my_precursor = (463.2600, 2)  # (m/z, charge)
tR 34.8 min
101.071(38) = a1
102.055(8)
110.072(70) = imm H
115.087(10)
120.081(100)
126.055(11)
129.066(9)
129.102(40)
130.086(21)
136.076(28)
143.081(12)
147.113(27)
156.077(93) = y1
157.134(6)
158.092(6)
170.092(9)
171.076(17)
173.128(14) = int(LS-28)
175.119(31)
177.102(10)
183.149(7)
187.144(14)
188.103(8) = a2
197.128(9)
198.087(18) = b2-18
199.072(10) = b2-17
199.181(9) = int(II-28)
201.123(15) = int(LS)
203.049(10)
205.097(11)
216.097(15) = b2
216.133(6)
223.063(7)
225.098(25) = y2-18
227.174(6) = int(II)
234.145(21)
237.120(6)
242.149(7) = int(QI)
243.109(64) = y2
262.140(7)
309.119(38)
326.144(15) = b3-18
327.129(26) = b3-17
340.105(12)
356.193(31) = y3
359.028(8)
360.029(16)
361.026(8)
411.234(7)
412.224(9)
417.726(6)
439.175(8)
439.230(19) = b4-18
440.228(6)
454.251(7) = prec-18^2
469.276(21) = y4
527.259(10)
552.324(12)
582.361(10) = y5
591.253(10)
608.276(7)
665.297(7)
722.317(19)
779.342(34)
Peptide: QSQIILSH (0.99)
Molecular formula: C40H68N12O13; Monoisotopic mass: 924.5029 Da; Precursor error: +2.8 ppm; Bond coverage: 6 of 7; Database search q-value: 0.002; Precursor neutral mass: 924.505 Da; Termini: one end was not made by the enzyme; Residues whose order the peaks leave open: Q1-S2

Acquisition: Sample organism: Drosophila melanogaster. Enzymatic digestion was performed using trypsin. Instrument: Q Exactive; fragmentation: HCD.